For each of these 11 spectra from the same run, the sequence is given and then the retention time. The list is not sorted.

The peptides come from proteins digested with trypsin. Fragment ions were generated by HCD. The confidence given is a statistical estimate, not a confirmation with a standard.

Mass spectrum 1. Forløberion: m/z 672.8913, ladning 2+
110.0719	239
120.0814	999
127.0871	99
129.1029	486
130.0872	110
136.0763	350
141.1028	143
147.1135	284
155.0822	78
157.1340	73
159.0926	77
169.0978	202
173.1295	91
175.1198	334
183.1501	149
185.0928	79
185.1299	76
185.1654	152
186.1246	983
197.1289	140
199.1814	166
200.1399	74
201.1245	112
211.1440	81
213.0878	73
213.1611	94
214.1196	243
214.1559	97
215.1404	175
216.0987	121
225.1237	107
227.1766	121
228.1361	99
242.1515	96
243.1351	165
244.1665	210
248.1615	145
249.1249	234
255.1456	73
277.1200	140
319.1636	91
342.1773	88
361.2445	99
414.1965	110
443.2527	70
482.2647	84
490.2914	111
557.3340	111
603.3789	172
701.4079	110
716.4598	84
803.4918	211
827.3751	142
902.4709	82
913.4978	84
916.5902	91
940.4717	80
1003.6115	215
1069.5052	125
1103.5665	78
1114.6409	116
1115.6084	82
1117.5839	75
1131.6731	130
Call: NVQSLSILEITK
Confidence: 0.99
Fragment ions: 186.1246 (a2), 129.1029 (y1-H2O), 147.1135 (y1), 214.1196 (b2), 1003.6115 (y9), 803.4918 (y7), 603.3789 (y5), 248.1615 (y2), 1131.6731 (y10), 1114.6409 (y10-NH3), 557.3340 (y10-H2O^2), 490.2914 (y4), 130.0872 (y1-NH3), 361.2445 (y3), 916.5902 (y8), 342.1773 (b3), 716.4598 (y6), 443.2527 (int(SILE))
Recorded at 53.9 min

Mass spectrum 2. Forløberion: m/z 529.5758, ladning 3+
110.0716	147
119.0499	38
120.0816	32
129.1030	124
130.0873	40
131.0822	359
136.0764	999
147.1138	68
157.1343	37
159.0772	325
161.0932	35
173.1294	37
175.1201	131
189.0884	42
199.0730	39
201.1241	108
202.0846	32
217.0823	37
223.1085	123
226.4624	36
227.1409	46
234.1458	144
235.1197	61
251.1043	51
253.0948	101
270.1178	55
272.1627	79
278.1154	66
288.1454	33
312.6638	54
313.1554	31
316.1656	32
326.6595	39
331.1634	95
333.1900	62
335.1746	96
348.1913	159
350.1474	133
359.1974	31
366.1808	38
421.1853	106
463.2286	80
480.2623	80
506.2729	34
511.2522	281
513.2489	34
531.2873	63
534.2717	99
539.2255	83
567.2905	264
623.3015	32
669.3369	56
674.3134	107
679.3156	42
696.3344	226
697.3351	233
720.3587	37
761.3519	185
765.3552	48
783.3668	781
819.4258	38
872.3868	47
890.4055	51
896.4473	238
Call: APHDLYESYYNSK
Confidence: 0.99
Fragment ions: 136.0764 (immonium Y), 511.2522 (y4), 697.3351 (b6), 761.3519 (y6), 348.1913 (y3), 110.0716 (immonium H), 234.1458 (y2), 350.1474 (int(PHD)), 129.1030 (y1-H2O), 674.3134 (y5), 421.1853 (b4), 534.2717 (b5), 331.1634 (y3-NH3), 147.1138 (y1), 669.3369 (a6), 890.4055 (y7), 872.3868 (y7-H2O), 679.3156 (b6-H2O), 130.0873 (y1-NH3), 366.1808 (int(HDL)), 506.2729 (a5), 288.1454 (b3-H2O)
Recorded at 25.7 min

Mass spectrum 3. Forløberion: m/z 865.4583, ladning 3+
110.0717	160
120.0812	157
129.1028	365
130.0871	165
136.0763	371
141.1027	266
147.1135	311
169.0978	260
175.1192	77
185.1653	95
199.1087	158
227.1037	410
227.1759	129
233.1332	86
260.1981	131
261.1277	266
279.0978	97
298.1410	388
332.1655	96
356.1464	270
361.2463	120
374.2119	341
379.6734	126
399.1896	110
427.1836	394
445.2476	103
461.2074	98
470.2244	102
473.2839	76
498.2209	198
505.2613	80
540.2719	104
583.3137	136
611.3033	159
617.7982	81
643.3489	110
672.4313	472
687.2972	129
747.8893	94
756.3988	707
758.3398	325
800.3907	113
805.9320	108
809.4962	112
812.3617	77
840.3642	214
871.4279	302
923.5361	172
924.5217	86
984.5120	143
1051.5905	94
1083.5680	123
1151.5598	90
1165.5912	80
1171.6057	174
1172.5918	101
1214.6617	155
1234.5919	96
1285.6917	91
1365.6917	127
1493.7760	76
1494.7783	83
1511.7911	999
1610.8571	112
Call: APEEALM(ox)ILVPEAYQNHPTLTIK
Confidence: 0.98
Fragment ions: 1511.7911 (y13), 756.3988 (y13^2), 672.4313 (y6), 227.1037 (int(PE)), 427.1836 (b4), 298.1410 (b3), 136.0763 (immonium Y), 129.1028 (y1-H2O), 374.2119 (int(LM(ox)I)), 758.3398 (b7), 147.1135 (y1), 871.4279 (b8), 356.1464 (int(PEE)), 261.1277 (int(LM(ox))), 141.1027 (a2), 169.0978 (b2), 498.2209 (b5), 923.5361 (y8), 130.0871 (y1-NH3), 110.0717 (immonium H), 611.3033 (b6), 199.1087 (int(PT)), 1214.6617 (y10), 984.5120 (b9), 583.3137 (a6), 260.1981 (y2), 227.1759 (int(IL)), 1083.5680 (b10), 361.2463 (y3), 1610.8571 (y14), 809.4962 (y7), 399.1896 (a4), 643.3489 (y11^2), 805.9320 (y14^2), 540.2719 (int(PEEAL)), 445.2476 (int(ALM(ox)I)), 470.2244 (a5), 461.2074 (int(EALM(ox))), 332.1655 (int(ALM(ox))), 747.8893 (y13-NH3^2), 1051.5905 (y9), 1285.6917 (y11), 233.1332 (int(LM(ox)-CO)), 1494.7783 (y13-NH3), 473.2839 (int(M(ox)ILV)), 1493.7760 (y13-H2O)
Recorded at 62.1 min

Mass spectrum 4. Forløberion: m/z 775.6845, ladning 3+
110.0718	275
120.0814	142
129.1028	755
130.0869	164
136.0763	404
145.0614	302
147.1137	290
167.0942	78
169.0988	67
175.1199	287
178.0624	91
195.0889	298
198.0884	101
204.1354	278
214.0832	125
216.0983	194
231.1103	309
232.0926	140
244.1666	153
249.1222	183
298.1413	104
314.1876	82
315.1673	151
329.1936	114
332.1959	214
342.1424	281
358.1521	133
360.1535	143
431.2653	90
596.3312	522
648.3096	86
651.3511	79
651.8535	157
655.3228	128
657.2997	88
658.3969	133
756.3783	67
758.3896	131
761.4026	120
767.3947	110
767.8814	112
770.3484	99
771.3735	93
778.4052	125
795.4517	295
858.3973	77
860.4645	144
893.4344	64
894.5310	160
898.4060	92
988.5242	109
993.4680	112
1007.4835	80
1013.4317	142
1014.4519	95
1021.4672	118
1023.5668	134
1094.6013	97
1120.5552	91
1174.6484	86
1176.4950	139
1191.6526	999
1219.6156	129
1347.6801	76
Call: DRLEQESYKYDQDYYPGR
Confidence: 0.99
Fragment ions: 136.0763 (immonium Y), 175.1199 (y1), 249.1222 (b4-NH3^2), 1013.4317 (y8), 1176.4950 (y9), 655.3228 (y5), 1021.4672 (b8), 329.1936 (y3), 993.4680 (a8), 770.3484 (y6), 771.3735 (b6), 898.4060 (y7), 648.3096 (b10-NH3^2), 858.3973 (b7)
Recorded at 30.2 min

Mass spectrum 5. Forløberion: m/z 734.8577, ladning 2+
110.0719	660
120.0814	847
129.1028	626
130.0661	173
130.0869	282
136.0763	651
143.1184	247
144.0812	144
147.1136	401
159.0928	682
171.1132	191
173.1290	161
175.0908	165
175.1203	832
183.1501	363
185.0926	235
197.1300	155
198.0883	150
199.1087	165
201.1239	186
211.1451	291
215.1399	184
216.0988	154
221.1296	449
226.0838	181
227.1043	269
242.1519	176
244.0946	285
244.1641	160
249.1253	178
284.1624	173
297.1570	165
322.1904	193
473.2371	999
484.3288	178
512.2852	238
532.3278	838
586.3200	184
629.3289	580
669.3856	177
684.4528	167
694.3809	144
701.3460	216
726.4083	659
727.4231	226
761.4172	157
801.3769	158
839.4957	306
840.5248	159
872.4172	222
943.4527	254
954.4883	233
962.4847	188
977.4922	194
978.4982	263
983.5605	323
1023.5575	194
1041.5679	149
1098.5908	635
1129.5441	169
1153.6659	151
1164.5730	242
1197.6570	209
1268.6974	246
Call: LPEWAAGDPLEDR
Confidence: 0.99
Fragment ions: 175.1203 (y1), 159.0928 (immonium W), 629.3289 (y5), 183.1501 (a2), 211.1451 (b2), 943.4527 (y9), 872.4172 (y8), 1129.5441 (y10), 801.3769 (y7)
Recorded at 53.5 min

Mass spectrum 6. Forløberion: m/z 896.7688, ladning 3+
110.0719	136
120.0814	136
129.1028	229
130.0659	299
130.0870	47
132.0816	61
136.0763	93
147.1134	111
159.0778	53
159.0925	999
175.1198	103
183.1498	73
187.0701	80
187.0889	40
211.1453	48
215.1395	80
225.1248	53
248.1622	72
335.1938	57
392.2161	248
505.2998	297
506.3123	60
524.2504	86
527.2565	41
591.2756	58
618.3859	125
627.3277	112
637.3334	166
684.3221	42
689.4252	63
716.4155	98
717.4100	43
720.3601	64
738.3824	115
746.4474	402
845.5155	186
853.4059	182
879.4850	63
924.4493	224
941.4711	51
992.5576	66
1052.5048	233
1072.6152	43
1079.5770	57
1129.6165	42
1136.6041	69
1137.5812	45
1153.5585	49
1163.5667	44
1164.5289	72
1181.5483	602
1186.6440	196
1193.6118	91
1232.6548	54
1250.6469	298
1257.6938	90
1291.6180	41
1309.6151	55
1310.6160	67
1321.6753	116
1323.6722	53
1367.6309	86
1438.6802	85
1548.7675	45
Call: DAVTHLTDAQEWAGGGSM(ox)VGAILGSTK
Confidence: 0.99
Fragment ions: 159.0925 (y3-H2O^2), 1181.5483 (b11), 746.4474 (y8), 1250.6469 (y14), 505.2998 (y5), 392.2161 (y4), 1052.5048 (b10), 129.1028 (y1-H2O), 924.4493 (b9), 1186.6440 (y14-CH4SO), 845.5155 (y9), 853.4059 (b8), 637.3334 (b6), 110.0719 (immonium H), 618.3859 (y6), 1321.6753 (y15), 738.3824 (b7), 147.1134 (y1), 1193.6118 (y13), 1257.6938 (y15-CH4SO), 1367.6309 (b12), 524.2504 (b5), 1438.6802 (b13), 215.1395 (int(LT)), 187.0701 (b2), 248.1622 (y2), 1164.5289 (b11-NH3), 1136.6041 (y12), 992.5576 (y10), 689.4252 (y7), 591.2756 (b11^2), 1079.5770 (y11), 335.1938 (y3), 1232.6548 (y14-H2O), 159.0778 (a2), 1153.5585 (a11), 130.0870 (y1-NH3), 684.3221 (b12^2)
Recorded at 61.2 min

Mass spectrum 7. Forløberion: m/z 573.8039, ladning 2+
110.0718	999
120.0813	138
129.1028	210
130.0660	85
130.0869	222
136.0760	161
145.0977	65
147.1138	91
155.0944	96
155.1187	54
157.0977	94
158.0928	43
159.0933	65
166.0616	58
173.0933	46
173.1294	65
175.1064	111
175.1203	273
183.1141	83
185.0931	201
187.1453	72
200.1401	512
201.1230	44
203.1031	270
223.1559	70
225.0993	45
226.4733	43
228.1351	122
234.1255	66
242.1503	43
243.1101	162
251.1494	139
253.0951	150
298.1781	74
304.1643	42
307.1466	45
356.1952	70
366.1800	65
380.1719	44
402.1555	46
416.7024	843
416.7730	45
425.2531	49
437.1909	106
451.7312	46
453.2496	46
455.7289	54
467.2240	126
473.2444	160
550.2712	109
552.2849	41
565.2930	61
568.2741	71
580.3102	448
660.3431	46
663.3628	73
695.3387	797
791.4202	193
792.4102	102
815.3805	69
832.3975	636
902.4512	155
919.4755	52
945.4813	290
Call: NLQGALLGHHS
Confidence: 0.99
Fragment ions: 110.0718 (immonium H), 200.1401 (a2), 580.3102 (b6-NH3), 791.4202 (y8), 243.1101 (y2), 902.4512 (y9-NH3), 467.2240 (b5-NH3), 228.1351 (b2), 550.2712 (y5), 437.1909 (y4), 663.3628 (y6), 356.1952 (b3), 565.2930 (parent-NH3^2), 919.4755 (y9), 451.7312 (y9-NH3^2), 225.0993 (y2-H2O), 380.1719 (y3), 242.1503 (int(GAL))
Further peaks fit a co-eluting peptide: TTLHDLYER/2 at m/z 574.29, with 175.1203 (y1), 203.1031 (b2), 304.1643 (y2), 453.2496 (b4), 568.2741 (b5), 695.3387 (y5), 832.3975 (y6), 945.4813 (y7)
Recorded at 22.8 min

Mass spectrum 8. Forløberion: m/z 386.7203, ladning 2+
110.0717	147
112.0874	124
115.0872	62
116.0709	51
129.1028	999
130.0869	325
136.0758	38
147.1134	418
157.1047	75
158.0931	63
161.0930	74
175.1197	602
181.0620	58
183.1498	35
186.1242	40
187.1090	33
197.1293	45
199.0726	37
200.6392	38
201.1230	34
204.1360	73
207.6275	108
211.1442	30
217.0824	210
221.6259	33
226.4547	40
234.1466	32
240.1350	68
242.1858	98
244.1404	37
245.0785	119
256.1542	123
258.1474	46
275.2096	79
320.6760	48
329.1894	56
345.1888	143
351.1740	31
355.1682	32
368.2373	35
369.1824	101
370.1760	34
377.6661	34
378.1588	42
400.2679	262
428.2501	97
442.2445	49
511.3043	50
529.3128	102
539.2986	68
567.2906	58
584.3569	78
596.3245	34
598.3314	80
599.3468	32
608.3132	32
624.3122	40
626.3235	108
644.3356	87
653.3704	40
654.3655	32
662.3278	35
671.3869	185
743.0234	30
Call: TSRPPSK
Confidence: 0.99
Fragment ions: 129.1028 (y1-H2O), 147.1134 (y1), 130.0869 (y1-NH3), 671.3869 (y6), 345.1888 (b3), 112.0874 (immonium R-NH3), 626.3235 (b6), 428.2501 (y4), 598.3314 (a6), 584.3569 (y5), 161.0930 (a2), 539.2986 (b5), 511.3043 (a5), 442.2445 (b4), 653.3704 (y6-H2O), 221.6259 (b4^2), 608.3132 (b6-H2O), 234.1466 (y2), 654.3655 (y6-NH3)
Recorded at 3.1 min

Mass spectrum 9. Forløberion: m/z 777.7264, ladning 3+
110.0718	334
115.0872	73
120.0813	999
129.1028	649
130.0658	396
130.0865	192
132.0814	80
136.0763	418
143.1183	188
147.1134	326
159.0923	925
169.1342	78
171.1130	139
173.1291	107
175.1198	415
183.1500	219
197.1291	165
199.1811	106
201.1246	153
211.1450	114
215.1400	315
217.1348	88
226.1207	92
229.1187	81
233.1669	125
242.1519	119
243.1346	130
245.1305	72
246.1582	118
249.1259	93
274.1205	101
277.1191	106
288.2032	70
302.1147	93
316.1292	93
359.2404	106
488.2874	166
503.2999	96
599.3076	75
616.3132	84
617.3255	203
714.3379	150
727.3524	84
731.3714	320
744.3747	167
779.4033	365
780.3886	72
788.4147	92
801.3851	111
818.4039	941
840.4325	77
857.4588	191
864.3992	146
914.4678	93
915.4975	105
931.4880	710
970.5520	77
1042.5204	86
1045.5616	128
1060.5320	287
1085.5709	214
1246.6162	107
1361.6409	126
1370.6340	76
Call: MKENLQILDWELSNEEIAR
Confidence: 0.98
Fragment ions: 818.4039 (y7), 159.0923 (immonium W), 931.4880 (y8), 175.1198 (y1), 731.3714 (y6), 215.1400 (int(EL-CO)), 1060.5320 (y9), 1085.5709 (b9), 617.3255 (y5), 857.4588 (b7), 744.3747 (b6), 488.2874 (y4), 201.1246 (int(LS)), 714.3379 (y6-NH3), 243.1346 (int(EL)), 1361.6409 (y11), 242.1519 (int(LQ)), 246.1582 (y2), 801.3851 (y7-NH3), 173.1291 (int(LS-CO)), 1246.6162 (y10), 359.2404 (y3), 274.1205 (int(DW-CO)), 914.4678 (y8-NH3), 302.1147 (int(DW)), 316.1292 (int(WE)), 1042.5204 (y9-H2O), 727.3524 (b6-NH3), 616.3132 (b5), 229.1187 (int(LD)), 970.5520 (b8), 840.4325 (b7-NH3)
Recorded at 59.7 min

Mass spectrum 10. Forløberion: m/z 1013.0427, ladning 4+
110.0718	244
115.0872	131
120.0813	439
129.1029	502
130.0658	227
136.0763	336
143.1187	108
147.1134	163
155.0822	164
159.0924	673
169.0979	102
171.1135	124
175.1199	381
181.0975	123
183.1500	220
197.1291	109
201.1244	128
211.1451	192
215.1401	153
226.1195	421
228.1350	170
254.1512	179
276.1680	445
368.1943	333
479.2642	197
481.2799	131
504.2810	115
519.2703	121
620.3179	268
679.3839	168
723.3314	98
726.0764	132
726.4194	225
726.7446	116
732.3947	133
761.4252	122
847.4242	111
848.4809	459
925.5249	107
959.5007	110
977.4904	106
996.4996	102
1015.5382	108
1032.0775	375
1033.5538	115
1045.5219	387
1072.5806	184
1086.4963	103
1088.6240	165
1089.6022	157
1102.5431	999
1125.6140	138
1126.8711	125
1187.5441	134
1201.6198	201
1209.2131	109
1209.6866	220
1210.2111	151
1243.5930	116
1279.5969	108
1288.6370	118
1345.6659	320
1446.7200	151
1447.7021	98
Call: GPNHLTPEILKPDVIAPGVNILAGWTGSVGPTDLDIDTR
Confidence: 0.98
Fragment ions: 1102.5431 (y10), 159.0924 (immonium W), 848.4809 (b16^2), 276.1680 (y2), 226.1195 (int(APG)), 1045.5219 (y9), 175.1199 (y1), 1032.0775 (b20^2), 368.1943 (int(PGVN)), 1345.6659 (y13), 620.3179 (b6), 110.0718 (immonium H), 1201.6198 (y11), 1072.5806 (b10), 254.1512 (int(PGV)), 228.1350 (int(NI)), 1088.6240 (b21^2), 155.0822 (b2), 215.1401 (int(LT)), 1446.7200 (y14), 732.3947 (y6), 726.0764 (b21^3), 481.2799 (int(PGVNI)), 519.2703 (b5), 1288.6370 (y12), 504.2810 (y4), 847.4242 (y7), 959.5007 (b9), 197.1291 (int(LT-H2O)), 925.5249 (b18^2), 169.0979 (int(AP))
Recorded at 78.7 min

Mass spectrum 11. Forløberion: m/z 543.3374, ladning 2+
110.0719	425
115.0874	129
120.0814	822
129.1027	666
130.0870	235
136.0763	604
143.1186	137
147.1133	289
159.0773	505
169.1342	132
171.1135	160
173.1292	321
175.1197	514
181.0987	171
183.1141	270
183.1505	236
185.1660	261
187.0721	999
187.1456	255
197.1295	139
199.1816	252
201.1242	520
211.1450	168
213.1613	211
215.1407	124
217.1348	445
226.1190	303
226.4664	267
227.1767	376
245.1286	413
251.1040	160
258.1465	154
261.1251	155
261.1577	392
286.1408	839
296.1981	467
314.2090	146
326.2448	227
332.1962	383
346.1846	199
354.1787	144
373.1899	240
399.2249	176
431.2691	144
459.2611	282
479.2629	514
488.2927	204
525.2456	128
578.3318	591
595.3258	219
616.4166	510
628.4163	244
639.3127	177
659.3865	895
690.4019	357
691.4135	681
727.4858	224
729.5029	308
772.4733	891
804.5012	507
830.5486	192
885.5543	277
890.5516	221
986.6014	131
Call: VTILSLLGNR
Confidence: 0.99
Fragment ions: 659.3865 (y6), 772.4733 (y7), 201.1242 (b2), 175.1197 (y1), 296.1981 (b3-H2O), 173.1292 (a2), 885.5543 (y8), 183.1141 (b2-H2O), 346.1846 (y3), 314.2090 (b3), 986.6014 (y9)
Recorded at 60.9 min